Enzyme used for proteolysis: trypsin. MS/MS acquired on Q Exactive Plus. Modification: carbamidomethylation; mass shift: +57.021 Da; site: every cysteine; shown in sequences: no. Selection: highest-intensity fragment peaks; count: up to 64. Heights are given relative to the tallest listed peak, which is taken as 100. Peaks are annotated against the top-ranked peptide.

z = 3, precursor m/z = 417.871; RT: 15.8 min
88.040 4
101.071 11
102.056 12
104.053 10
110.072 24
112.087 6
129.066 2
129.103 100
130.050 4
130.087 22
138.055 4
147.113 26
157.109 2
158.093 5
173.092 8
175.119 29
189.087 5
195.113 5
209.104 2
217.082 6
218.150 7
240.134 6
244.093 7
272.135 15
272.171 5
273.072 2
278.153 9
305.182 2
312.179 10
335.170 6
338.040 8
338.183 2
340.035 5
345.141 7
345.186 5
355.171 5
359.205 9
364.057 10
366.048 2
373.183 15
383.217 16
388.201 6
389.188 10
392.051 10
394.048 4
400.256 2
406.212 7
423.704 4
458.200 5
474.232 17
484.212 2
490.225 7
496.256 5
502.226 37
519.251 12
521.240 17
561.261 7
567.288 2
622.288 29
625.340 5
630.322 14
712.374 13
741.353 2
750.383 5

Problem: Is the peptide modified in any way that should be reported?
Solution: Nope.

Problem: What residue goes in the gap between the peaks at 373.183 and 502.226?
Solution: gap=129.043; residue=glutamate (E); residue mass=129.043

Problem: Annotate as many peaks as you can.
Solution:
- y1, 147.113
- y2, 278.153
- y3, 406.212
- y4, 521.240
- y5, 622.288
- y6, 750.383
- b2, 272.135
- b3, 373.183
- b4, 502.226
- b5, 630.322
- b7^2, 423.704
- y1-H2O, 129.103
- y1-NH3, 130.087
- y3-H2O, 388.201
- y3-NH3, 389.188
- b3-H2O, 355.171
- b4-H2O, 484.212
- a3, 345.186
- a4, 474.232
- int. TDQ, 345.141
- immonium D, 88.040
- immonium Q, 101.071
- immonium E, 102.056
- immonium M, 104.053
- immonium R-NH3, 112.087

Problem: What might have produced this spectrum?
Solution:
  RDTEKTDQMK (99%)